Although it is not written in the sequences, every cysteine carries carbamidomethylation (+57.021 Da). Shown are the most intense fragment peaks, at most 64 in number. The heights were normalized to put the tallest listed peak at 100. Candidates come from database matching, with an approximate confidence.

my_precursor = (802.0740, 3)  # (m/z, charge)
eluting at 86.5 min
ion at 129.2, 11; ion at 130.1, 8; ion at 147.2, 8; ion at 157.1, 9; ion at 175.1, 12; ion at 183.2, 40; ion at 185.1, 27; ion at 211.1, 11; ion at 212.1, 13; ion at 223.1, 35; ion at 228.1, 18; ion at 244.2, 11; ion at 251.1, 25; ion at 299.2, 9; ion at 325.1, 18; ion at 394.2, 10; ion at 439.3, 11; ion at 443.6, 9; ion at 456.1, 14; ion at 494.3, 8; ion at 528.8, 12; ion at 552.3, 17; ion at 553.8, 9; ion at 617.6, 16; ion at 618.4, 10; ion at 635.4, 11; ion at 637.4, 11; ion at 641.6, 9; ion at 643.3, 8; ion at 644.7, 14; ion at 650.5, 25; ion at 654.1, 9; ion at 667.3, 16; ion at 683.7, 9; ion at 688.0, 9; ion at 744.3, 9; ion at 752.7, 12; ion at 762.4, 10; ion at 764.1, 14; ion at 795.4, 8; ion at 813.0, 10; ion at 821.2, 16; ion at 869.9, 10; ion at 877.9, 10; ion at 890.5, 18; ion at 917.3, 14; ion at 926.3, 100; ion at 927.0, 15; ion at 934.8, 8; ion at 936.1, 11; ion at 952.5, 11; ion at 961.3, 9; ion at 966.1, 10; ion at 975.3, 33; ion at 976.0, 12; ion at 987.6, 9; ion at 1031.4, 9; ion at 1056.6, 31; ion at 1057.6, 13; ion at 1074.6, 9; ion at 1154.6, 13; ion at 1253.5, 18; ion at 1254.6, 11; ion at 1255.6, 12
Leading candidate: GTSPIPNLNIDKPS[Phospho]PSASSASKR [85%] / another sequence or form [15%]
Modified residues: phosphorylation on S14
Error: +8.6 ppm
Share of listed intensity explained: 37%
Backbone bonds with an ion: 7 of 22
From protein: Serine/threonine-protein phosphatase PP-Z2 (PPZ2, P33329)
Organism: Saccharomyces cerevisiae
Observed mass: 2403.200 Da
Fragment matches: 157.1 (y1-H2O), 175.1 (y1), 228.1 (b3-H2O), 325.1 (b4-H2O), 456.1 (b5), 618.4 (y6-NH3 or y17 3+), 635.4 (y6), 667.3 (b7), 762.4 (b8-H2O), 764.1 (y15-H3PO4 2+), 813.0 (y15 2+), 869.9 (y16 2+), 890.5 (y9), 926.3 (y17 2+ or y18-H3PO4 2+), 975.3 (y18 2+), 1031.4 (y19 2+ or y20-H3PO4 2+), 1056.6 (y11-H3PO4), 1154.6 (y11)

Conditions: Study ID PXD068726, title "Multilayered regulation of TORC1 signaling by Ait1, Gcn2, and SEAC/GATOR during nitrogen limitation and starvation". organism=Saccharomyces cerevisiae. The digestion used trypsin. Instrument for these spectra: Orbitrap Fusion Lumos. MS2 resolution: low (0.5 m/z tolerance).